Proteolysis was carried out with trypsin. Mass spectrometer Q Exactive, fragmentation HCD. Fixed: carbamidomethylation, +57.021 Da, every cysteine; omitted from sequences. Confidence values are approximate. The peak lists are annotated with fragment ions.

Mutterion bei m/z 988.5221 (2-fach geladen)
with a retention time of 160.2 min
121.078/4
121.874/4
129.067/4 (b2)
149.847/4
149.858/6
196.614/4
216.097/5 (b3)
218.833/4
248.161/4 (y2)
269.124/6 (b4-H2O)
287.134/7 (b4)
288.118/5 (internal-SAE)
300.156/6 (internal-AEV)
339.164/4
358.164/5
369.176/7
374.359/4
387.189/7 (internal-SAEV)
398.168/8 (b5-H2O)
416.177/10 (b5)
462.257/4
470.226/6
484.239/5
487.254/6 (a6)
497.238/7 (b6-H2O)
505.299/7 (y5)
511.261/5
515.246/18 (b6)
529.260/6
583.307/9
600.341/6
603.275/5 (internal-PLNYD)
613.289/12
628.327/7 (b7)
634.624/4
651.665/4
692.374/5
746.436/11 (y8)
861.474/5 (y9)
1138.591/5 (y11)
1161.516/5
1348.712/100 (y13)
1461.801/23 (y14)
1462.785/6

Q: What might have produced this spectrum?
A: GASAEVLPLNYDGLASAVTK
P(correct): 0.99

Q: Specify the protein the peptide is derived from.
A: Pyruvate kinase (LOC112275062, A9RJ92), residues 125 to 144; the same sequence is also encoded elsewhere (other genes: 1).